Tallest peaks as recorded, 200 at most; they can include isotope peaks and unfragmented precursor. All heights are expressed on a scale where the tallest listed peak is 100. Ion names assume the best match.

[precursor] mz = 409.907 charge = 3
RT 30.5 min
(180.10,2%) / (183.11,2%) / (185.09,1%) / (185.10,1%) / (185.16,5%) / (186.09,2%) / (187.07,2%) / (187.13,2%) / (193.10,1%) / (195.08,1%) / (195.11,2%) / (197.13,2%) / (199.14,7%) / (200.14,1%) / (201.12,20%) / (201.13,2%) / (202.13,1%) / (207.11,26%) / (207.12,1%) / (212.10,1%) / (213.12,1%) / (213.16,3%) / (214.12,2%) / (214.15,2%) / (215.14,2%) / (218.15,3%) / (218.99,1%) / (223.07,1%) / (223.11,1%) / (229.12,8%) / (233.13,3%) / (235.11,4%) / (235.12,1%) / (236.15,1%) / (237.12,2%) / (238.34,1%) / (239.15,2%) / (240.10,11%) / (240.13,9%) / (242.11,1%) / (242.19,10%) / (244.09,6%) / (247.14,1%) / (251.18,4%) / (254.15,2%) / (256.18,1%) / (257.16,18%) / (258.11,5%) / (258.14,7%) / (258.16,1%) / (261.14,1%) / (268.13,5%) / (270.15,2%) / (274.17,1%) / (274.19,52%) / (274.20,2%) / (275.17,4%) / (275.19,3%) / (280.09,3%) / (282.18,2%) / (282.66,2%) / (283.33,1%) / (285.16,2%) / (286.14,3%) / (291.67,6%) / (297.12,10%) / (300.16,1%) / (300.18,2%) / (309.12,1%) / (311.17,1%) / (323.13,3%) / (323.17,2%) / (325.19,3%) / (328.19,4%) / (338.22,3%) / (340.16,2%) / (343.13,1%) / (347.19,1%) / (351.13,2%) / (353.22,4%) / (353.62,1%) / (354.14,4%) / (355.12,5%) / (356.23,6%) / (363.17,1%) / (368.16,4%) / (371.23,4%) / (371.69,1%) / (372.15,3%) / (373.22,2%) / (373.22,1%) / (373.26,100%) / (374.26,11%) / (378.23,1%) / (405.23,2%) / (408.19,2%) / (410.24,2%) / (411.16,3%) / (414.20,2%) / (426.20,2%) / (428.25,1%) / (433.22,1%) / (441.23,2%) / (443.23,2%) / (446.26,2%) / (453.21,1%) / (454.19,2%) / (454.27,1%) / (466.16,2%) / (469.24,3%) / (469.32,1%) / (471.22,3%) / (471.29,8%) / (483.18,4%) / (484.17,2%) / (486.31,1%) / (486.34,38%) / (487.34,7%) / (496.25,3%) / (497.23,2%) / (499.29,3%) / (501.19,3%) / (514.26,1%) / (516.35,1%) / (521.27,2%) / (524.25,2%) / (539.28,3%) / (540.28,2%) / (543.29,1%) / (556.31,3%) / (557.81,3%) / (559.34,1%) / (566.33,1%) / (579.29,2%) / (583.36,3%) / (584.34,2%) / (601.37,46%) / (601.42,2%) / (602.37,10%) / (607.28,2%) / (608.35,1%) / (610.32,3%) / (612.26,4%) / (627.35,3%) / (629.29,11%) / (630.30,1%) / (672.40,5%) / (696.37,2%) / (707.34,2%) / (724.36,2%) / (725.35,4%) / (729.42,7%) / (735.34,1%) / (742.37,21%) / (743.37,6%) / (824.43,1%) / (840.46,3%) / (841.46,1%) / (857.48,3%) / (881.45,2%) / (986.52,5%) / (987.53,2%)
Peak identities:
274.19  y2
373.26  y3
187.13  y3++
486.34  y4
601.37  y5
672.40  y6
729.42  y7
857.48  y8
986.52  y9
557.81  y10++
242.19  b2
371.23  b3
499.29  b4
556.31  b5
627.35  b6
742.37  b7
371.69  b7++
256.18  y2-H2O
257.16  y2-NH3
356.23  y3-NH3
469.32  y4-NH3
583.36  y5-H2O
584.34  y5-NH3
840.46  y8-NH3
353.22  b3-H2O
539.28  b5-NH3
270.15  b5-NH3++
610.32  b6-NH3
724.36  b7-H2O
725.35  b7-NH3
471.29  a4
185.16  int. IV-CO
186.09  int. QG
187.07  int. AD
199.14  int. VV
201.12  int. DI-CO
213.16  int. IV
229.12  int. DI
240.10  int. EQ-H2O
240.13  int. KE-H2O
244.09  int. GAD
258.11  int. EQ
258.14  int. KE
300.16  int. ADI
328.19  int. DIV
372.15  int. QGAD
443.23  int. KEQG
202.13  int. DI-CO isotope
275.19  y2 isotope
374.26  y3 isotope
487.34  y4 isotope
602.37  y5 isotope
743.37  b7 isotope
841.46  y8-NH3 isotope
987.53  y9 isotope
Call: LKEQGADIVVR
P(correct): 0.99
Elemental formula: C53H94N16O17
Calculated mass: 1226.6983 Da
Intensity explained: 67%
Bond coverage: 9 of 10
Protein's organism: Chlorobaculum tepidum
Observed mass: 1226.699 Da
Residues whose order the peaks leave open: V10-R11

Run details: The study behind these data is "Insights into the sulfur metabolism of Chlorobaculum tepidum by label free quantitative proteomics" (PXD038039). Sample source (organism): Chlorobaculum tepidum TLS. Sample details: material: extracellular sulfur globules; time: 20 hours post incubation. Protein digestion was performed with trypsin. Precursors were fragmented using HCD.